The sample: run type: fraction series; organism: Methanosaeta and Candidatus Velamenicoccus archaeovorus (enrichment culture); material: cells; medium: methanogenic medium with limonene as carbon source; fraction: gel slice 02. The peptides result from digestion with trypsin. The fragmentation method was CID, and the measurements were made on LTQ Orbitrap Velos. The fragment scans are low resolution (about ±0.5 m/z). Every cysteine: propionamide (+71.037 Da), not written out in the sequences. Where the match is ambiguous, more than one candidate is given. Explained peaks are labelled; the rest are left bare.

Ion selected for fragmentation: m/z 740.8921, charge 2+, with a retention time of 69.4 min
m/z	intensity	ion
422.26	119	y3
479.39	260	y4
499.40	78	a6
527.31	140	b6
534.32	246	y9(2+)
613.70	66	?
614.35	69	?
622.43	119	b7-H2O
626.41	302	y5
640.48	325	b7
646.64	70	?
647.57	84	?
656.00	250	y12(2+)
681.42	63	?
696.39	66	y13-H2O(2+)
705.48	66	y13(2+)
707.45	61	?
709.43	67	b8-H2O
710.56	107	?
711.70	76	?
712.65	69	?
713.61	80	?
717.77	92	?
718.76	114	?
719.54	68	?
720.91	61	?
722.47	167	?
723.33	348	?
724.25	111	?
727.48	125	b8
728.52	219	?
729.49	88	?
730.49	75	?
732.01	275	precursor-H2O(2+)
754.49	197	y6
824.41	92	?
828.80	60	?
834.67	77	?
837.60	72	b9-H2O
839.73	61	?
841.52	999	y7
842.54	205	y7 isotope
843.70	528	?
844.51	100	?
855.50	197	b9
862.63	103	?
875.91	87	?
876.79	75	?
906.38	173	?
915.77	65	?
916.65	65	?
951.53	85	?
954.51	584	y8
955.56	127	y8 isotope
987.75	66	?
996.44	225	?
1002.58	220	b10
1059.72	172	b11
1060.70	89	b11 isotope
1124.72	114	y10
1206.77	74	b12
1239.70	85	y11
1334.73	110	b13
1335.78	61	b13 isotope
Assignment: AVADGLLSQFGFQK (high, 99%)
Modifications: none
Calculated mass: 1479.7722 Da
Explained intensity: 59%
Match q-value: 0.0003
Stretches of unproven order: none